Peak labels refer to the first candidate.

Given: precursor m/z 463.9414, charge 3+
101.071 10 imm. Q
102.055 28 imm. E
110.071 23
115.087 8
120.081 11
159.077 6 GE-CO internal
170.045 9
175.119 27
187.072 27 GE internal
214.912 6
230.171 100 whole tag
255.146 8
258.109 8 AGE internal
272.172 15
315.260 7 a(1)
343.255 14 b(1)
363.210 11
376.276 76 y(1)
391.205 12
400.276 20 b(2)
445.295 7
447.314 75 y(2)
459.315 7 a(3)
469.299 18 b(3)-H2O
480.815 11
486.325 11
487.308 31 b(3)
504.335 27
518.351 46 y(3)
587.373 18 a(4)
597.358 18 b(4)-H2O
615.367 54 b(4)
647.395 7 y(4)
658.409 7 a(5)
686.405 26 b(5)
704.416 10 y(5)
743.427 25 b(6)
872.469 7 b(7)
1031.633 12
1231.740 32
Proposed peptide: [TMT6plex]-LGSQAGEAAK[TMT6plex]
Estimated confidence: confident
Not ruled out: n/a
Chemical formula: C54[13C]8H106N14[15N]2O19
Calculated mass: 1388.8029 Da
Intensity explained: 74%
From protein: Transcription factor HES-1 (HES1, Q14469)
Residues: 205-214
Protein's organism: Homo sapiens
Observed mass: 1388.802 Da
Order taken from the database: none

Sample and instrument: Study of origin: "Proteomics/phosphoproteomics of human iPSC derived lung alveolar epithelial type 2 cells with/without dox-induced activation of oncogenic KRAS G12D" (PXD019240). organism=Homo sapiens. The peptides come from proteins digested with trypsin. Recorded on Q Exactive HF-X. The software merged each recognised isotope cluster into one peak at charge 1.